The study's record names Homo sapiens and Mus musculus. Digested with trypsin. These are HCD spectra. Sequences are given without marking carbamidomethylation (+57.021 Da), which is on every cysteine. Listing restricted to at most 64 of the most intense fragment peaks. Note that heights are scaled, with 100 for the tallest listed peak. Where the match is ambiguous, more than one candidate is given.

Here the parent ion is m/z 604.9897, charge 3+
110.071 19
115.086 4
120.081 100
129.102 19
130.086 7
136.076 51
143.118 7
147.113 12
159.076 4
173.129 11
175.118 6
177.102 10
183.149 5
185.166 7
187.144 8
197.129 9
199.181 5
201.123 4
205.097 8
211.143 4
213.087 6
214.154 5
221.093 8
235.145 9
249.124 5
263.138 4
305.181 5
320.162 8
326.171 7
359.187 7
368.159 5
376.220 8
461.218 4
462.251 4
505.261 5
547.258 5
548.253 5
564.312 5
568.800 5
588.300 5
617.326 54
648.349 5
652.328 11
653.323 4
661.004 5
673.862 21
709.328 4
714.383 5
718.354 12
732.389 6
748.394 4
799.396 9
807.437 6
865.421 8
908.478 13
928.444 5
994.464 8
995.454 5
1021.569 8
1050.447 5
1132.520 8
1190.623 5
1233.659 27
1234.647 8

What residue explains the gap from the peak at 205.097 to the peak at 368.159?
gap=163.062; residue=tyrosine (Y); residue mass=163.063

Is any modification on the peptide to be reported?
The answer is no.

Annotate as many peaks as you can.
120.081: imm(F)
136.076: imm(Y)
175.118: y1
177.102: a2
183.149: LP-CO internal
205.097: b2
211.143: LP internal
213.087: PD internal
221.093: GY internal
235.145: YV-CO internal
263.138: YV internal
320.162: GYV internal
326.171: LPD internal
368.159: b3
376.220: YVL internal
564.312: y4
568.800: y9++
617.326: y10++
673.862: y11++
807.437: y6
908.478: y7
1021.569: y8
1233.659: y10

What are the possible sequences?
FGYVLPDITKDELFR [confident, 99%]

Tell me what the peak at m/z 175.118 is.
mz=175.118; ion=y1; description=the last residue (R), charge 1+